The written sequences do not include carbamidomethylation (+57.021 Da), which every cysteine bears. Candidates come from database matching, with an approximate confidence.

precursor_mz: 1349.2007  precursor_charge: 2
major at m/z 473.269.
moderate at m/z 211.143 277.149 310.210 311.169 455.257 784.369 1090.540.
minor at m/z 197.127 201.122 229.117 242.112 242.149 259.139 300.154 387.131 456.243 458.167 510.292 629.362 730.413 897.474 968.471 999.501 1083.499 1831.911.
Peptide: VEAPIVTEEDIAQIVSSWTGVP[+15.9949]VNK
ID confidence: very low
Close rivals: nothing close
Observed mass: 2696.387 Da
Peak labels:
- 473.269: y4
- 629.362: y6
- 730.413: y7
- 1090.540: y10
- 229.117: b2
- 300.154: b3
- 510.292: b5
- 1083.499: b10
- 455.257: y4-H2O
- 456.243: y4-NH3
- 201.122: a2
- 211.143: internal-PI
- 242.149: internal-QI
- 310.210: internal-PIV

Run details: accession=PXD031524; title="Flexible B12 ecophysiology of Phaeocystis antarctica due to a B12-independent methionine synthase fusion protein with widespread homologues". The sample was obtained from Phaeocystis antarctica. The digesting enzyme was trypsin. The mass spectrometer was Q Exactive.